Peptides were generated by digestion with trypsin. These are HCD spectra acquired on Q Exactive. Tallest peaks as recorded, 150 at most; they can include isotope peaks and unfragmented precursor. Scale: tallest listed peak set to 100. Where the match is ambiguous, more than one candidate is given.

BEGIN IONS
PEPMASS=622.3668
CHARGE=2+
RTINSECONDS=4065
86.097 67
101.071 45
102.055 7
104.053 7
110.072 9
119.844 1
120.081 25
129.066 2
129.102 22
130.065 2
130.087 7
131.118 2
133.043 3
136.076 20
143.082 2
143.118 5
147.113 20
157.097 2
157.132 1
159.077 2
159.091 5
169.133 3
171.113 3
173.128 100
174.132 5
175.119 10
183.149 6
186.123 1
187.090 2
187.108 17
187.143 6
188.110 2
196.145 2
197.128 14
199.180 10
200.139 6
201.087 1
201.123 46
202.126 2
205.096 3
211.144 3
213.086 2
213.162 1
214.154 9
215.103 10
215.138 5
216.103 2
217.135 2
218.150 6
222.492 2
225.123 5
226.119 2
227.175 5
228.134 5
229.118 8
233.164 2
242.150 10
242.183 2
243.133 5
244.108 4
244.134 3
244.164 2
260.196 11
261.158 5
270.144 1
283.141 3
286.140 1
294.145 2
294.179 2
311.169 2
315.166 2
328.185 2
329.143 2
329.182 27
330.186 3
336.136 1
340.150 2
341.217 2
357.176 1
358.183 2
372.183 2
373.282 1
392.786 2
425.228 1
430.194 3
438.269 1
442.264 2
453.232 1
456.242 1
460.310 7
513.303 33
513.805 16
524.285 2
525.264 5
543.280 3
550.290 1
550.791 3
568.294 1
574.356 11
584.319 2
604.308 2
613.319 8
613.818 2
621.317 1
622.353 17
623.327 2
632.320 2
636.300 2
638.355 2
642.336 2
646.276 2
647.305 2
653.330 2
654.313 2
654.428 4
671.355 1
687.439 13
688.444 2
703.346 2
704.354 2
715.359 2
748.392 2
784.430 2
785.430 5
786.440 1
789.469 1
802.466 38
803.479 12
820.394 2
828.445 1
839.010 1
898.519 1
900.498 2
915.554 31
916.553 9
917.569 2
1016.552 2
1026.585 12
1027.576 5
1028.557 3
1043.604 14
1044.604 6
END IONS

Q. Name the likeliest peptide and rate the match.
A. SLQIDLNSILK
Confidence: confident, 99%
Also possible: none close

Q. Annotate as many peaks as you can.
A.
147.11  y1
260.20  y2
373.28  y3
460.31  y4
574.36  y5
687.44  y6
802.47  y7
915.55  y8
1043.60  y9
201.12  b2
329.18  b3
442.26  b4
784.43  b7
129.10  y1-H2O
130.09  y1-NH3
785.43  y7-NH3
898.52  y8-NH3
1026.59  y9-NH3
513.30  y9-H2O^2+
311.17  b3-H2O
173.13  a2
199.18  internal IL-CO
200.14  internal LN-CO
214.15  internal LQ-CO
227.18  internal IL
228.13  internal LN
229.12  internal ID
242.15  internal LQ
315.17  internal LNS
357.18  internal QID
430.19  internal DLNS
456.24  internal IDLN
86.10  immonium L/I
101.07  immonium Q
174.13  a2 isotope
202.13  b2 isotope
330.19  b3 isotope
513.81  y9-H2O^2+ isotope
688.44  y6 isotope
786.44  y7-NH3 isotope
916.55  y8 isotope
1044.60  y9 isotope

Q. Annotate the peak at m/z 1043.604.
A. Ion y9 is the peak at m/z 1043.604: the last 9 residues (QIDLNSILK), charge 1+.